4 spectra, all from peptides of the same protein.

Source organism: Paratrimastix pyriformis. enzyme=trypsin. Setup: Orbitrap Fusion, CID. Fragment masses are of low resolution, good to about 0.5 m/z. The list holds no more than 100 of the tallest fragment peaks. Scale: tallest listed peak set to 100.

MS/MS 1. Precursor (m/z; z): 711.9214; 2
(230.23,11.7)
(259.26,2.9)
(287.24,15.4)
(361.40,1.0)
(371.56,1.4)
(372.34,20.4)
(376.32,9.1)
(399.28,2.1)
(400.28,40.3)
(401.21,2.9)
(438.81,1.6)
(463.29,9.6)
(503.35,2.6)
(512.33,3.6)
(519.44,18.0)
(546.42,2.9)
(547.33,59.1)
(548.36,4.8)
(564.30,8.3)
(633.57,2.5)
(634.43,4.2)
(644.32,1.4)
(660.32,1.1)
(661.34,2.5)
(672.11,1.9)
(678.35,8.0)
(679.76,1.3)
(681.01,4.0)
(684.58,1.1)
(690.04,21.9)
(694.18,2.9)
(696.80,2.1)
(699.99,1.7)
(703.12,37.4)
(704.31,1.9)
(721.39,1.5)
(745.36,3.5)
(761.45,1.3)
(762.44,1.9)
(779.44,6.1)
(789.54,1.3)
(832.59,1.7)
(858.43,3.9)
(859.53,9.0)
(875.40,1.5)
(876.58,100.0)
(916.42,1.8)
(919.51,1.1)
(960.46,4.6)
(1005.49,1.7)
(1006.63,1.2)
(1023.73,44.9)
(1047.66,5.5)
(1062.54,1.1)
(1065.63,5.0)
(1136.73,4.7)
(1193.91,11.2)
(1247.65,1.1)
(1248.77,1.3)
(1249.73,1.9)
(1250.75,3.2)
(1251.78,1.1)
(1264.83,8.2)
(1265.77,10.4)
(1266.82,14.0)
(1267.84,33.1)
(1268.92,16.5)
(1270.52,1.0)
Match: (+229.16)-GIFPTNTSK(+229.16), almost certain, 99%
Peak assignments:
376.32,y(1)
463.29,y(2)
564.30,y(3)
678.35,y(4)
779.44,y(5)
876.58,y(6)
1023.73,y(7)
512.33,y(7)^2
1136.73,y(8)
287.24,b(1)
400.28,b(2)
547.33,b(3)
745.36,b(5)
859.53,b(6)
960.46,b(7)
1047.66,b(8)
546.42,y(3)-18
661.34,y(4)-17
858.43,y(6)-18
503.35,y(7)-18^2
259.26,a(1)
372.34,a(2)
519.44,a(3)
703.12,precursor-18^2
401.21,b(2) iso1
548.36,b(3) iso1

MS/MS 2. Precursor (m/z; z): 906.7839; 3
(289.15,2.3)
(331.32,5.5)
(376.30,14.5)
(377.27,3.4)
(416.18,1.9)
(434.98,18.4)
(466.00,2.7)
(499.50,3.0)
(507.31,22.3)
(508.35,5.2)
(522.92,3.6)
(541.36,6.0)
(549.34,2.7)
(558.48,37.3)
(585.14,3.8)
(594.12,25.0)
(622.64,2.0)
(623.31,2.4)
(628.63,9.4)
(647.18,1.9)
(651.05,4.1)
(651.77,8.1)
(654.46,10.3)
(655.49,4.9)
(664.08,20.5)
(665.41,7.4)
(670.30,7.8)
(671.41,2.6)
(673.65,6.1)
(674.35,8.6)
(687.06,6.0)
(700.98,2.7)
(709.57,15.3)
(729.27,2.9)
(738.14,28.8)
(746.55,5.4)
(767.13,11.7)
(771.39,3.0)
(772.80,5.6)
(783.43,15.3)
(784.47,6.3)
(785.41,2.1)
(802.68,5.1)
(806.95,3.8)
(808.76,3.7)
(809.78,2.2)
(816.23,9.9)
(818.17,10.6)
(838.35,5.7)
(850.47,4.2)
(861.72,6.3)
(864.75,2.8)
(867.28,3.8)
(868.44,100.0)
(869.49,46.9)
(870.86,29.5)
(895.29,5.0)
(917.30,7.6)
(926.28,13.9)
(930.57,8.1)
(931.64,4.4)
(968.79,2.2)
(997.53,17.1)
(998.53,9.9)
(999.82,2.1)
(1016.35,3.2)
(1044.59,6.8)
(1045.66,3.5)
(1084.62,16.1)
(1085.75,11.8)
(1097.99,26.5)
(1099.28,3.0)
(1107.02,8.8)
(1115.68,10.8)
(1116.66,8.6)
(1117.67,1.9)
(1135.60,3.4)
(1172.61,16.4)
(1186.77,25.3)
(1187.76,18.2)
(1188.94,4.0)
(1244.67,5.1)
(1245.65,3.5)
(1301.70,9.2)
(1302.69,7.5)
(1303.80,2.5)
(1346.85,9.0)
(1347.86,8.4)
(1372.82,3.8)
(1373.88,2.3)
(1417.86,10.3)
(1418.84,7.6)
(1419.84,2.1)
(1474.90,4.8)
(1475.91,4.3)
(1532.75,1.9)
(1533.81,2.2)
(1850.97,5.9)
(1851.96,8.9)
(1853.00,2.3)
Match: (+229.16)-TPLLEFNAAC(+57.02)AGC(+57.02)SEPTYMK(+229.16), almost certain, 99%
Peak assignments:
376.30,y(1)
507.31,y(2)
670.30,y(3)
771.39,y(4)
868.44,y(5)
434.98,y(5)^2
997.53,y(6)
1084.62,y(7)
1244.67,y(8)
1301.70,y(9)
687.06,y(10)^2
1532.75,y(11)
767.13,y(11)^2
331.32,b(1)
541.36,b(3)
654.46,b(4)
783.43,b(5)
930.57,b(6)
1044.59,b(7)
1115.68,b(8)
558.48,b(8)^2
1186.77,b(9)
594.12,b(9)^2
1346.85,b(10)
674.35,b(10)^2
1417.86,b(11)
709.57,b(11)^2
1474.90,b(12)
738.14,b(12)^2
818.17,b(13)^2
1850.97,b(15)
926.28,b(15)^2
850.47,y(5)-18
1097.99,b(18)-18^2 or b(18)-17^2
377.27,y(1) iso1
508.35,y(2) iso1
655.49,b(4) iso1
671.41,y(3) iso1
784.47,b(5) iso1
869.49,y(5) iso1
931.64,b(6) iso1
998.53,y(6) iso1
1045.66,b(7) iso1
1085.75,y(7) iso1
1116.66,b(8) iso1
1187.76,b(9) iso1
1245.65,y(8) iso1
1302.69,y(9) iso1
1347.86,b(10) iso1
1418.84,b(11) iso1
1475.91,b(12) iso1
1533.81,y(11) iso1

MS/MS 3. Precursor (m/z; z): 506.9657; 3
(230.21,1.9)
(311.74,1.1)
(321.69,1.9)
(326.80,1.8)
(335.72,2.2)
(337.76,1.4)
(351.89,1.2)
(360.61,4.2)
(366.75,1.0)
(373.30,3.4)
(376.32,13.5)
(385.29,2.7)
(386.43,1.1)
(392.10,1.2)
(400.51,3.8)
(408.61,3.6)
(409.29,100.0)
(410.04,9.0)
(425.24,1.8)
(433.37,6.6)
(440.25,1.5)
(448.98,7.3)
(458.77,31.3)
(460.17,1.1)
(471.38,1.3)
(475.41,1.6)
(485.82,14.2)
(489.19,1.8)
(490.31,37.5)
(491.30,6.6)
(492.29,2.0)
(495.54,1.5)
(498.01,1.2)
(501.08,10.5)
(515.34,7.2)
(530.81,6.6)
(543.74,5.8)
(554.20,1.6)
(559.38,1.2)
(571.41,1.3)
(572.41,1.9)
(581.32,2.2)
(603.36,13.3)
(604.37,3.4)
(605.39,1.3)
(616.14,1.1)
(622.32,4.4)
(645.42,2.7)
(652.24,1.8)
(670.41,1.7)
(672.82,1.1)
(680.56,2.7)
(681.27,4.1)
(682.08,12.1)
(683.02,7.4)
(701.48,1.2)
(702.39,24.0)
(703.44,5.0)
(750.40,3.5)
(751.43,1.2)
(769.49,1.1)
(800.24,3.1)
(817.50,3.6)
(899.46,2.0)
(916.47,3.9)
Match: (+229.16)-RGQMDVLGGK(+229.16), almost certain, 99%
Peak assignments:
376.32,y(1)
433.37,y(2)
490.31,y(3)
603.36,y(4)
916.47,b(6)
458.77,b(6)^2
515.34,b(7)^2
543.74,b(8)^2
899.46,b(6)-17
409.29,y(6)^2 or b(5)^2
702.39,b(4) or y(5)
501.08,precursor-18^3
491.30,y(3) iso1
604.37,y(4) iso1

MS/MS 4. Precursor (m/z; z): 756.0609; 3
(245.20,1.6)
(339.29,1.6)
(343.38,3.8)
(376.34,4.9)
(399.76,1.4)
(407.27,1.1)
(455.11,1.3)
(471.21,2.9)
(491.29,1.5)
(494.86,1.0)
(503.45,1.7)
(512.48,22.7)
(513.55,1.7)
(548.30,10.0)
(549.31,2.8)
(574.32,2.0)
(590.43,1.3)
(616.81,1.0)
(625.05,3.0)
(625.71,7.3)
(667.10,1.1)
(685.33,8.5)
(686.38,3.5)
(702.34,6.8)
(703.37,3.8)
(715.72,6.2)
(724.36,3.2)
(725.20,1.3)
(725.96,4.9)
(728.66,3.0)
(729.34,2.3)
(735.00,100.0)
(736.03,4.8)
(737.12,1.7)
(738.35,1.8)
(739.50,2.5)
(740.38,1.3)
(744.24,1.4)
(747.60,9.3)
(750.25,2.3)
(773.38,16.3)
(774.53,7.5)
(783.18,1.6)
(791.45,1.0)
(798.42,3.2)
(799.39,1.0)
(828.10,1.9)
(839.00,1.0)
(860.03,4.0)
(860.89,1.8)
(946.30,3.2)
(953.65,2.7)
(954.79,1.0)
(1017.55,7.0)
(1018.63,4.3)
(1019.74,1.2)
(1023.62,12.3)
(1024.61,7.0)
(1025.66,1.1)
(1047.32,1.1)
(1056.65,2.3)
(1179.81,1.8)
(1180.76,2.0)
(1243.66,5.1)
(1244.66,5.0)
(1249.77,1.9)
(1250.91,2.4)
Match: (+229.16)-SWAQAPM(+15.99)PEPQLHGDK(+229.16), almost certain, 99%
Peak assignments:
376.34,y(1)
548.30,y(3)
343.38,y(4)^2
798.42,y(5)
1023.62,y(7)
512.48,y(7)^2
747.60,y(11)^2
702.34,b(4)
773.38,b(5)
1017.55,b(7)
1243.66,b(9)
735.00,b(11)^2
860.03,b(13)^2
725.96,b(11)-18^2
685.33,y(4) or b(4)-17
549.31,y(3) iso1
703.37,b(4) iso1
774.53,b(5) iso1
799.39,y(5) iso1
1018.63,b(7) iso1
1024.61,y(7) iso1
1244.66,b(9) iso1

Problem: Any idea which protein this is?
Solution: Pyruvate:ferredoxin oxidoreductase (PAPYR_7937, A0ABQ8UEB4).

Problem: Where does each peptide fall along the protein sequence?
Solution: RGQMDVLGGK (389-398), SWAQAPMPEPQLHGDK (668-683), GIFPTNTSK (712-720), TPLLEFNAACAGCSEPTYMK (855-874).

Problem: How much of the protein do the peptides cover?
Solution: 55 of 1274 residues covered (4%).